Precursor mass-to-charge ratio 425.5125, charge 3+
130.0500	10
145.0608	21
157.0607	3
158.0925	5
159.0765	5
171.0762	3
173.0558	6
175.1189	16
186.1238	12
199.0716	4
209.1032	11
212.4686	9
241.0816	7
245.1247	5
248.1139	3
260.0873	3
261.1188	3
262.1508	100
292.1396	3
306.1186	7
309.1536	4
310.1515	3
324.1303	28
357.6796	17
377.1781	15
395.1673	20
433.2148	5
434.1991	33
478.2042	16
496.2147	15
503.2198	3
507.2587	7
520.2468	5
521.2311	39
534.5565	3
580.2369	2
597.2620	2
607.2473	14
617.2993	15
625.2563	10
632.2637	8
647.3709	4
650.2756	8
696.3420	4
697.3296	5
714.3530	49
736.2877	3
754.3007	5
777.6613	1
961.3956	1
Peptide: DAHATEESGDSR
Conf.: 0.99
Mods: none
Backbone bonds with an ion: 9 of 11
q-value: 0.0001
Measured neutral mass: 1273.516 Da
Fragment assignments:
145.0608 → int SG
158.0925 → y1-NH3
159.0765 → a2
173.0558 → int GD
175.1189 → y1
209.1032 → int AH
245.1247 → y2-NH3
260.0873 → int SGD
261.1188 → y5²⁺
262.1508 → y2
292.1396 → int HAT-H2O
306.1186 → b3-H2O
310.1515 → int HAT
324.1303 → b3
377.1781 → y3
395.1673 → b4
434.1991 → y4
478.2042 → b5-H2O
496.2147 → b5
503.2198 → y5-H2O
521.2311 → y5
597.2620 → a6
607.2473 → b6-H2O
625.2563 → b6
632.2637 → y6-H2O
650.2756 → y6
736.2877 → b7-H2O
754.3007 → b7

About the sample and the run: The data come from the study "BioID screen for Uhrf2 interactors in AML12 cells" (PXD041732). Sample organism: Mus musculus. Recorded for this sample: strain: AML12; material: hepatocyte cell line cells; genotype: doxycycline-inducible Uhrf2-BioID; treatment: doxycycline + MG-132; dose: doxycycline 10 ug/ml, MG-132 5 uM; medium: DMEM, 10% FBS, 1% penicillin/streptomycin, 50 uM biotin; extract: streptavidin pull-down of biotinylated proteins. Proteins were cut into peptides with trypsin. Mass spectrometer used: Q Exactive HF.